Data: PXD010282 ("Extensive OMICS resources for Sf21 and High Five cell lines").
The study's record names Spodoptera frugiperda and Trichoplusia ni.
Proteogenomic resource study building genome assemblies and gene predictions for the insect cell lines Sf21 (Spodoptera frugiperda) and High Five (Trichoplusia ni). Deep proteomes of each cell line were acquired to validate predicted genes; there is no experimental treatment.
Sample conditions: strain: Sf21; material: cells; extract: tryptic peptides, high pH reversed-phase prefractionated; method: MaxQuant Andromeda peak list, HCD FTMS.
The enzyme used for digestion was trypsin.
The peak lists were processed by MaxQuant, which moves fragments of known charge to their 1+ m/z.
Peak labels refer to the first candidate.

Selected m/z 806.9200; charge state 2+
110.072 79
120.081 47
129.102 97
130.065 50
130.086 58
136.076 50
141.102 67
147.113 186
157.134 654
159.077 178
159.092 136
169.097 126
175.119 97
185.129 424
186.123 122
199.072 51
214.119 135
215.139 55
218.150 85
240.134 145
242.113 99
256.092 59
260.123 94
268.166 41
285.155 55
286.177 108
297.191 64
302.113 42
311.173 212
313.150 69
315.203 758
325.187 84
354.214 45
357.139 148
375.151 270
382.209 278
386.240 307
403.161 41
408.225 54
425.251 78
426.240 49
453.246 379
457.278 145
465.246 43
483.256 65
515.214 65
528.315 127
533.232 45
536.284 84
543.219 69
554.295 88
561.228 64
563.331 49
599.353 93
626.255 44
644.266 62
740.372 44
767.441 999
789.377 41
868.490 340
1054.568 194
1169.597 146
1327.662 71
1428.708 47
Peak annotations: {"129.102": "y1-H2O+", "130.086": "y1-NH3+", "141.102": "internal PA-CO", "147.113": "y1+", "157.134": "a2+", "159.077": "internal TG", "159.092": "immonium W", "169.097": "internal PA", "185.129": "b2+", "214.119": "internal AAA", "215.139": "internal IT", "218.150": "y2+", "240.134": "internal PAA", "242.113": "internal TGT-H2O", "260.123": "internal TGT", "268.166": "b3-H2O+", "285.155": "internal AAAA", "286.177": "b3+", "297.191": "y3-H2O+", "302.113": "internal DW", "311.173": "internal PAAA", "315.203": "y3+", "325.187": "b4-H2O+", "375.151": "internal TGTD", "382.209": "internal PAAAA", "386.240": "y4+", "403.161": "internal TDW", "426.240": "b5-H2O+", "453.246": "internal PAAAAA", "457.278": "y5+", "528.315": "y6+", "599.353": "y7+", "767.441": "y9+", "868.490": "y10+", "1054.568": "y11+", "1169.597": "y12+", "1327.662": "y14+", "1428.708": "y15+"}
Best hit: AITGTDWTPAAAAAPAK [high, 99%]
Modifications: none
Chemical formula: C72H113N19O23
Neutral mass: 1611.825 Da
Order taken from the database: A1-I2, G4-T5, P9-A10